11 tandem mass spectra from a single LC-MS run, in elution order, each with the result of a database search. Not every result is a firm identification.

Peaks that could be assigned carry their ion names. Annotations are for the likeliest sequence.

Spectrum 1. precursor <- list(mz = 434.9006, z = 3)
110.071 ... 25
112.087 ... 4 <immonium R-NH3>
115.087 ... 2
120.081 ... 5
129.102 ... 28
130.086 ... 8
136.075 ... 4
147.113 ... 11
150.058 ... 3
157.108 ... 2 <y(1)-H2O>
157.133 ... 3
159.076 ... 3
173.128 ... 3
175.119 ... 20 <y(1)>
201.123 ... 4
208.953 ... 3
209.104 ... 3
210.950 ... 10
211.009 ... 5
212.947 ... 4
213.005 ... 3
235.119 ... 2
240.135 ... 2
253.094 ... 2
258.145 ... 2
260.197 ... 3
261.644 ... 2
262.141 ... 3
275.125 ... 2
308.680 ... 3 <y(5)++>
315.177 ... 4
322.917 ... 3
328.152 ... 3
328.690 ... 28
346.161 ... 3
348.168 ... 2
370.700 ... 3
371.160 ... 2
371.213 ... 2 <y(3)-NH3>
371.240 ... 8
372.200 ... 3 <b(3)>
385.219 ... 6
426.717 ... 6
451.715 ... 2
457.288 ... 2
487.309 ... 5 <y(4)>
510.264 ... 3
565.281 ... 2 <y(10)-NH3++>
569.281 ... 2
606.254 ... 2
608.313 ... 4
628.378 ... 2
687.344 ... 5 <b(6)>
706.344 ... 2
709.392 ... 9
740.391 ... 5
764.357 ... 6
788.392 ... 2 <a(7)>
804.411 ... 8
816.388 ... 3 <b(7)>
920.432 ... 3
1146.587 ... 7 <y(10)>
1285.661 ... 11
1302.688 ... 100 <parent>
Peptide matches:
1. RNTVSEEVGRR	90%
Share of listed intensity explained: 37%; Bonds covered: 5 of 10; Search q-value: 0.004

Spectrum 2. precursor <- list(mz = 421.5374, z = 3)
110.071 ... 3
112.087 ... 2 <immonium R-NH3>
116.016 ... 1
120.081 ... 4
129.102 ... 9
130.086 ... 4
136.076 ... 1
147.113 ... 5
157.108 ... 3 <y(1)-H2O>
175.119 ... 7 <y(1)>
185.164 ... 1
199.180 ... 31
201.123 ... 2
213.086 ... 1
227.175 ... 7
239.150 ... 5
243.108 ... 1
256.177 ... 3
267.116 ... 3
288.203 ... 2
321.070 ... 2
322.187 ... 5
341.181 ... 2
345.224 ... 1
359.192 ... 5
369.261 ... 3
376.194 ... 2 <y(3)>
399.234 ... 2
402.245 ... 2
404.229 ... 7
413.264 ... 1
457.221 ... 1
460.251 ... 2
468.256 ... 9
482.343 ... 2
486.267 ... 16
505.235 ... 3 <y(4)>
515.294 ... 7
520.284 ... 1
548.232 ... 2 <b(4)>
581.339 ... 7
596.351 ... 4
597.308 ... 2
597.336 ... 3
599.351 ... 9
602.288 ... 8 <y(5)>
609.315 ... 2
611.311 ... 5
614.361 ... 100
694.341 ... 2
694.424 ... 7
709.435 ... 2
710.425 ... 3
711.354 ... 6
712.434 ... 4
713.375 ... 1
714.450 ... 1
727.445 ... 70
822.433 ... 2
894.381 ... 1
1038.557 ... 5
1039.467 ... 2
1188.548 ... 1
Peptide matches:
1. KVC(cam)C(cam)LPESNR	90%
Share of listed intensity explained: 6%; Bonds covered: 5 of 9; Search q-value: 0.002

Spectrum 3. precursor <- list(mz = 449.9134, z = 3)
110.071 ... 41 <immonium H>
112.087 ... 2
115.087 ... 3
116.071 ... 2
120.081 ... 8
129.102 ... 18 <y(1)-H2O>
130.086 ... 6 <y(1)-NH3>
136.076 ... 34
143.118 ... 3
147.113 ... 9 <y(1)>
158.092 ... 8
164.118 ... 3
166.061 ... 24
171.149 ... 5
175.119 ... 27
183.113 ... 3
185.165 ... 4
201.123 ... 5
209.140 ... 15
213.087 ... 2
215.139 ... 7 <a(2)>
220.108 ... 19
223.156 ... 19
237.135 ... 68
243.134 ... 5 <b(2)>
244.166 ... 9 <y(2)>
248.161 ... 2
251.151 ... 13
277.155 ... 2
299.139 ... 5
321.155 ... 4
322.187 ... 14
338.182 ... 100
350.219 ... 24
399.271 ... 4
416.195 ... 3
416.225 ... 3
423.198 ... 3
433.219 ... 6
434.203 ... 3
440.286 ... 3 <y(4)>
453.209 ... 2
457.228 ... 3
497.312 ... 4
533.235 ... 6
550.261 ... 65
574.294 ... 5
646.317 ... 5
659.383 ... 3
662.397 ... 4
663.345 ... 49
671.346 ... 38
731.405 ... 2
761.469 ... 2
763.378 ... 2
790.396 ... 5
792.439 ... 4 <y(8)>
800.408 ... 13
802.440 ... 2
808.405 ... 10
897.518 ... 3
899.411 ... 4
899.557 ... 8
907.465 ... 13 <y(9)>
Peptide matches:
1. IEVVDSAGHPVPK	90%
Share of listed intensity explained: 15%; Bonds covered: 6 of 12; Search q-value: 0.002

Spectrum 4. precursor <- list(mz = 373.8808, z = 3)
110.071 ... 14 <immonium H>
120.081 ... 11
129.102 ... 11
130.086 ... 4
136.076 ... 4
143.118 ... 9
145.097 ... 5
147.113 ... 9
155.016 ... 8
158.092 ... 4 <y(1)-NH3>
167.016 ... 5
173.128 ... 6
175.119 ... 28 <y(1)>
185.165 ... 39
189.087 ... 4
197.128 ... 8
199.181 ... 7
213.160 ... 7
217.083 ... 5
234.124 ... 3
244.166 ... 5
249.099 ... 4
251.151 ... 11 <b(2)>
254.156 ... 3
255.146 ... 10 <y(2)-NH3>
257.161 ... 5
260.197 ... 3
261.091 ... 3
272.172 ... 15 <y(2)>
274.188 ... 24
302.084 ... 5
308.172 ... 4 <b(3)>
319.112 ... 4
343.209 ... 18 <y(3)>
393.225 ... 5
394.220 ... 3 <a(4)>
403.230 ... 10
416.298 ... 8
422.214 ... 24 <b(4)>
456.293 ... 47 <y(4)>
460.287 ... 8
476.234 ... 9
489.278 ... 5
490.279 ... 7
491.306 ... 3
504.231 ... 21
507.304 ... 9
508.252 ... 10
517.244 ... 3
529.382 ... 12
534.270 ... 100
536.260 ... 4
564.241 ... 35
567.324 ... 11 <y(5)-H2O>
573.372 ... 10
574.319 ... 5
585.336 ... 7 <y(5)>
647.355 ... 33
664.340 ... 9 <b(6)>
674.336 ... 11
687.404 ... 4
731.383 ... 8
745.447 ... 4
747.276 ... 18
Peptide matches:
1. LHGNIELAPR	99%
Share of listed intensity explained: 27%; Bonds covered: 8 of 9; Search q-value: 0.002

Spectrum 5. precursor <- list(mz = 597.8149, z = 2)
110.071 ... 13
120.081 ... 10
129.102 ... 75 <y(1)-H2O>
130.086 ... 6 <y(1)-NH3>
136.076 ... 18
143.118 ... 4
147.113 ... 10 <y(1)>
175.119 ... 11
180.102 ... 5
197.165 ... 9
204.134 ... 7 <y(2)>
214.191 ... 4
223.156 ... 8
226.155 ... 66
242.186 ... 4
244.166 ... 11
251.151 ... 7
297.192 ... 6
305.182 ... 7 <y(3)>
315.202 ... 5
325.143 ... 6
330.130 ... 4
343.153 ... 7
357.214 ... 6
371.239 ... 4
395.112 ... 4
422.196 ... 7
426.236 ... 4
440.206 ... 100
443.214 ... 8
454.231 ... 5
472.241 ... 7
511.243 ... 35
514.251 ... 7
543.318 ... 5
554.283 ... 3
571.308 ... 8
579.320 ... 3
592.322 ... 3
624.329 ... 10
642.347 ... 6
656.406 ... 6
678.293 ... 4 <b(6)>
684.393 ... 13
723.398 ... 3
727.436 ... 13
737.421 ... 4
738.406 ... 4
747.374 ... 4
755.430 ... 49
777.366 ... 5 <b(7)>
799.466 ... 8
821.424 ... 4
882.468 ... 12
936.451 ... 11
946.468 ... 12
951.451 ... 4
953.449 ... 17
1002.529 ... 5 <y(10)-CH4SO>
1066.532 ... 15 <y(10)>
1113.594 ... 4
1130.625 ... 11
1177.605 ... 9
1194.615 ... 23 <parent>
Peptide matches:
1. KGDM(ox)VMVITGK	50%
2. KGDMVM(ox)VITGK	40%

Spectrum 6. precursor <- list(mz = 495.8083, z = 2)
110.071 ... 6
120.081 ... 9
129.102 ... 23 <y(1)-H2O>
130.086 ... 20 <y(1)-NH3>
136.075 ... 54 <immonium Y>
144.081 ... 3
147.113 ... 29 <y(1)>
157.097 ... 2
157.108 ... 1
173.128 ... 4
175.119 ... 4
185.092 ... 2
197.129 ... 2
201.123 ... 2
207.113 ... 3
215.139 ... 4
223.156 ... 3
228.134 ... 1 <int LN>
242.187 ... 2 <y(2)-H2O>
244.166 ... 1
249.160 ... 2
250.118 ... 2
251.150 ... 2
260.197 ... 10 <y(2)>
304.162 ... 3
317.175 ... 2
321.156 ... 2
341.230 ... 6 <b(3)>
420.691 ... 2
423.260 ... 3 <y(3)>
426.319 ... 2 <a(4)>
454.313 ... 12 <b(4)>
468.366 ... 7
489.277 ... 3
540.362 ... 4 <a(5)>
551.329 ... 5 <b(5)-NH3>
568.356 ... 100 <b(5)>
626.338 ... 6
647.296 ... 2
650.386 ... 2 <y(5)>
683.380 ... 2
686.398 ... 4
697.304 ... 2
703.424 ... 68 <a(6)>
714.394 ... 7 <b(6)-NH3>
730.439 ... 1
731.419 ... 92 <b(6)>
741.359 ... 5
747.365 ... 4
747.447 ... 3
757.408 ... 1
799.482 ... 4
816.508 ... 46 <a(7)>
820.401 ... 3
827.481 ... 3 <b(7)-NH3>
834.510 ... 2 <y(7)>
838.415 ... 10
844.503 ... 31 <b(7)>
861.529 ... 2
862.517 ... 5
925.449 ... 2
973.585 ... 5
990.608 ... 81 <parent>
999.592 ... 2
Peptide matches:
1. RALLNYLK	99%
Share of listed intensity explained: 82%; Bonds covered: 6 of 7; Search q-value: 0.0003

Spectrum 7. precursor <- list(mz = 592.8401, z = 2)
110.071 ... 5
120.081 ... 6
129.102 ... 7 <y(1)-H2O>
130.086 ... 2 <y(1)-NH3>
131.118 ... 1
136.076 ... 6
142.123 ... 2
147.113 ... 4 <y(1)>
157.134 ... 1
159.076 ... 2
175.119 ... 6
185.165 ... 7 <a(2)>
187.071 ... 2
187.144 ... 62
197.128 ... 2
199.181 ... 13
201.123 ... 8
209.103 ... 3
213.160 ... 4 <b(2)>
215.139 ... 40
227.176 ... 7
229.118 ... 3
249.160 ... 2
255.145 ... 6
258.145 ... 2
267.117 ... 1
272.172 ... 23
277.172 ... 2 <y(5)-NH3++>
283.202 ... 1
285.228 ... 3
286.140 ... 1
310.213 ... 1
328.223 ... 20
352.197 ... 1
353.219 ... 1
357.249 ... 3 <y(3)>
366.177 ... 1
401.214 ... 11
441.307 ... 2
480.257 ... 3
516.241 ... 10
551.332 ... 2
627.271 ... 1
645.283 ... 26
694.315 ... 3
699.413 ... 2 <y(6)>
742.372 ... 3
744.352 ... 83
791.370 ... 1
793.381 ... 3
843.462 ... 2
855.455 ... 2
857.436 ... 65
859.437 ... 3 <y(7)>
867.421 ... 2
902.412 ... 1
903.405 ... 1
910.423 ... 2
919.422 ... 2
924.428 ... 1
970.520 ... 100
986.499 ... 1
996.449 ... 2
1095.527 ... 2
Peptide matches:
1. VIIC(cam)EVNPIK	90%
Share of listed intensity explained: 5%; Bonds covered: 5 of 9; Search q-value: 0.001
Likely co-fragmented peptide: TILIVEDEPR, 2+, precursor 592.83. Ions: 175.119: y(1); 215.139: b(2); 272.172: y(2); 328.223: b(3); 401.214: y(3); 441.307: b(4); 516.241: y(4); 645.283: y(5); 744.352: y(6); 857.436: y(7); 970.520: y(8)

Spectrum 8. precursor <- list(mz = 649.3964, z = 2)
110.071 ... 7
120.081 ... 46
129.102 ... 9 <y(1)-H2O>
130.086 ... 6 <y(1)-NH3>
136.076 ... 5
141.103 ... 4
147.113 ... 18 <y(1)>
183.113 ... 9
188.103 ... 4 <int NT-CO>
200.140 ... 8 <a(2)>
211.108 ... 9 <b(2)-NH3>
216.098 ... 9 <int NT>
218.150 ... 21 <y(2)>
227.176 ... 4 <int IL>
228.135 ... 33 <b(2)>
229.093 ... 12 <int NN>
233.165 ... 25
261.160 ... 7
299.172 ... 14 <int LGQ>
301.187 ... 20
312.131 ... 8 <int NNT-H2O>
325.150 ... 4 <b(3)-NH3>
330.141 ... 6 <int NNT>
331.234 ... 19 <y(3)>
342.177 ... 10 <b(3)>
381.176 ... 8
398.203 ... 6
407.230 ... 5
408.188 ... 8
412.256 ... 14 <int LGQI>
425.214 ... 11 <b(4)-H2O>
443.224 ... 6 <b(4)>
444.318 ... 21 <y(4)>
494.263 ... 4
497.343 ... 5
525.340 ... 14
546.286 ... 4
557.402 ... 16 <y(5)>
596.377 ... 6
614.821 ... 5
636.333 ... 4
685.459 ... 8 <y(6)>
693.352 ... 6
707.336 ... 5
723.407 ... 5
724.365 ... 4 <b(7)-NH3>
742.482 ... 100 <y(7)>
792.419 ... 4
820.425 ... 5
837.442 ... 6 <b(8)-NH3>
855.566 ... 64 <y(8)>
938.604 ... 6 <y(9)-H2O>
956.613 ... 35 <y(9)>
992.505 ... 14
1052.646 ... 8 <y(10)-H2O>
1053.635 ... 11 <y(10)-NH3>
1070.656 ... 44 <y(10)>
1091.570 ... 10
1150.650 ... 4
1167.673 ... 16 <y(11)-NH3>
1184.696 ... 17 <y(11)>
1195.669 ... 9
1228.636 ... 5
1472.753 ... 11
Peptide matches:
1. INNTLGQILLAK	99%
Share of listed intensity explained: 69%; Bonds covered: 11 of 11; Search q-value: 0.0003
Likely co-fragmented peptide: FLSQPFHVAEVFTGSPGK, 3+, precursor 650.00. Ions: 261.160: b(2); 301.187: y(3); 546.286: y(6); 693.352: y(7); 992.505: y(10); 1091.570: y(11); 1228.636: y(12); 1472.753: y(14)

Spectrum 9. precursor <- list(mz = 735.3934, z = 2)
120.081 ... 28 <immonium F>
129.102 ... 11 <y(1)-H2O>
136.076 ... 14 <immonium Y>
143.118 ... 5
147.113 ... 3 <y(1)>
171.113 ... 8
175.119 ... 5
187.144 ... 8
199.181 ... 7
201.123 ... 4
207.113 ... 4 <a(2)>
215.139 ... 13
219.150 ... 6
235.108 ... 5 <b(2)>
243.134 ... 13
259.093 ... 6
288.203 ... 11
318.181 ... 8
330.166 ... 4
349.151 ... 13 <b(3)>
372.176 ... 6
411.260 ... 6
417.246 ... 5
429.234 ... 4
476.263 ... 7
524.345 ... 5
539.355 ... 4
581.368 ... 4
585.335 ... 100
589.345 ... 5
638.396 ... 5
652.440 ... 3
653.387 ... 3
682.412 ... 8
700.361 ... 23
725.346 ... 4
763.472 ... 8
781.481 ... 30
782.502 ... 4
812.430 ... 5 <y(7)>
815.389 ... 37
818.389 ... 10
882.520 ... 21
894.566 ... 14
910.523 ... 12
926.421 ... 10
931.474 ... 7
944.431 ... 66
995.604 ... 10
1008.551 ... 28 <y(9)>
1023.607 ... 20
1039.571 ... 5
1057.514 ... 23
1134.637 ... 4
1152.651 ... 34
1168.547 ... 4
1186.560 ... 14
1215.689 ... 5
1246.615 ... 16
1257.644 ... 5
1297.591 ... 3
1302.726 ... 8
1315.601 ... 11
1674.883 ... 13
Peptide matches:
1. YANLPVLGQFYGK	90%
Share of listed intensity explained: 14%; Bonds covered: 5 of 12; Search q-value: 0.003

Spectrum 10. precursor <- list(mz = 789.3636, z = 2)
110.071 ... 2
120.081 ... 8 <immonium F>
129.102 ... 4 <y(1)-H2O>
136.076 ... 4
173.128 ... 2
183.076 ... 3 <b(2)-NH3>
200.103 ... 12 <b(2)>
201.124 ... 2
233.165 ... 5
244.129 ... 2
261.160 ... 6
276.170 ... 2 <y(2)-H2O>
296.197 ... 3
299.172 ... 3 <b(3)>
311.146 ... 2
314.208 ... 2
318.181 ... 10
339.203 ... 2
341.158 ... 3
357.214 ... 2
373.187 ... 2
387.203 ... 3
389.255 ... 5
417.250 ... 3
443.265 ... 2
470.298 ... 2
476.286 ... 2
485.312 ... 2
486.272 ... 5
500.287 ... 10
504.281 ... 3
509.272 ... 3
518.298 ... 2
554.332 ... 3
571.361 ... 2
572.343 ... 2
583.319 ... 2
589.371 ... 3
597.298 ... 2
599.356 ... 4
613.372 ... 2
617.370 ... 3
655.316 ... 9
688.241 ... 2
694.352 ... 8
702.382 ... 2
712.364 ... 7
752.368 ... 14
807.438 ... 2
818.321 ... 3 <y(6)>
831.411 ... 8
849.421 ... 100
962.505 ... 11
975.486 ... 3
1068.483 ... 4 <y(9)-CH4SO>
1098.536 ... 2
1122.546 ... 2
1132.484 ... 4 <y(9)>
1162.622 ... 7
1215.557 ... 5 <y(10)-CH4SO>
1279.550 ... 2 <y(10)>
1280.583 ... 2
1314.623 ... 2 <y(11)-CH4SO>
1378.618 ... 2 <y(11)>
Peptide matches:
1. AQVFSNIM(ox)DMMFK	40%
2. AQVFSNIMDMM(ox)FK	25%
3. AQVFSNIMDM(ox)MFK	25%

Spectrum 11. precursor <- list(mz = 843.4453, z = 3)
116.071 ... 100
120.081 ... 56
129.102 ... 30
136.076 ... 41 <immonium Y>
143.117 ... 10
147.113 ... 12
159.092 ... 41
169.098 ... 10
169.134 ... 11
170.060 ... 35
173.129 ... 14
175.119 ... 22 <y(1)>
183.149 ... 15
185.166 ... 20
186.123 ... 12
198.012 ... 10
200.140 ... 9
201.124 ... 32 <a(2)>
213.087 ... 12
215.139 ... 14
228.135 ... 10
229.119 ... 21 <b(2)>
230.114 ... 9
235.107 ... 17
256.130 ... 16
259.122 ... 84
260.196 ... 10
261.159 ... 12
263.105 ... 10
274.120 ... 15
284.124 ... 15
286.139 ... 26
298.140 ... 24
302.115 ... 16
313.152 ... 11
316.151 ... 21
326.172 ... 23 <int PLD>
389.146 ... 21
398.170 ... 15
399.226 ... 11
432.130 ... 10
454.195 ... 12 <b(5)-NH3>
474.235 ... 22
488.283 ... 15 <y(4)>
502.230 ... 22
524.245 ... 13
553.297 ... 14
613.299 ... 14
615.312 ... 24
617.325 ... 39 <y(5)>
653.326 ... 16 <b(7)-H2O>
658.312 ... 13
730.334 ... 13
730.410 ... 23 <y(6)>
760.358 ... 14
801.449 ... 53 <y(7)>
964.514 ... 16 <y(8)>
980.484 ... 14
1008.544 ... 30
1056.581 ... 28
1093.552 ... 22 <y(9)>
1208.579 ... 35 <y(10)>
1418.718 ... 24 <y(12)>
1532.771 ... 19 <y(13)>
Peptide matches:
1. IDANGVTLVINPLDEYAIEEALR	99%
Share of listed intensity explained: 30%; Bonds covered: 11 of 22; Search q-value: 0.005

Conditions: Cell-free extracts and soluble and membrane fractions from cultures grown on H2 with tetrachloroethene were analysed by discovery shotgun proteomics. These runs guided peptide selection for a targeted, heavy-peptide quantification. Sonication lysis, ultracentrifugation into soluble and membrane fractions, RapiGest, reduction/alkylation, Trypsin/LysC digestion, C18 stage tip; nanoLC C18 150 min gradient on Orbitrap Exploris 480, DDA top10 HCD. The digestion used trypsin. Which instrument? Orbitrap Exploris 480.